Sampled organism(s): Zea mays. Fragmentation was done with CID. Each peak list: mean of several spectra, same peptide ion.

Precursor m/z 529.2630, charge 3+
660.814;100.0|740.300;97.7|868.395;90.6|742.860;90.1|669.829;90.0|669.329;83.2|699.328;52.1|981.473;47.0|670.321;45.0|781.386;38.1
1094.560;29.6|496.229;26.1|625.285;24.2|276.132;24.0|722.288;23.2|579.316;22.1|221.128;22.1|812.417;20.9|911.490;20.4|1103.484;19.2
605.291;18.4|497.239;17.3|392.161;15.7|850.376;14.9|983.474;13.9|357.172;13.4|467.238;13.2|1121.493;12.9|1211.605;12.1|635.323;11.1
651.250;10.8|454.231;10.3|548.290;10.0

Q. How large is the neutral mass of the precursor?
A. It comes to 1584.767 Da, via (m/z − 1.00728) × 3.

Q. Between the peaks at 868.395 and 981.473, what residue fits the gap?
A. A gap of 113.078 fits leucine or isoleucine (L/I), residue mass 113.084.

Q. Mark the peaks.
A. 221.128 a_2, 276.132 int. FQ, 357.172 int. QDL, 496.229 y_4, 497.239 y_4 M+1, 605.291 b_5, 625.285 y_5, 660.814 y_11-NH3 2+, 669.329 y_11 2+, 669.829 y_11 2+ M+1, 670.321 y_11 2+ M+2, 722.288 y_6-H2O, 740.300 y_6, 742.860 y_12 2+, 850.376 y_7-H2O, 868.395 y_7, 981.473 y_8, 1094.560 y_9

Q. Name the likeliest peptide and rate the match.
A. TFQDLLKDEYDAK
Match probability: 99%
Lower-ranked matches: n/a

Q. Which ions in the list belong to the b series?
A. b5.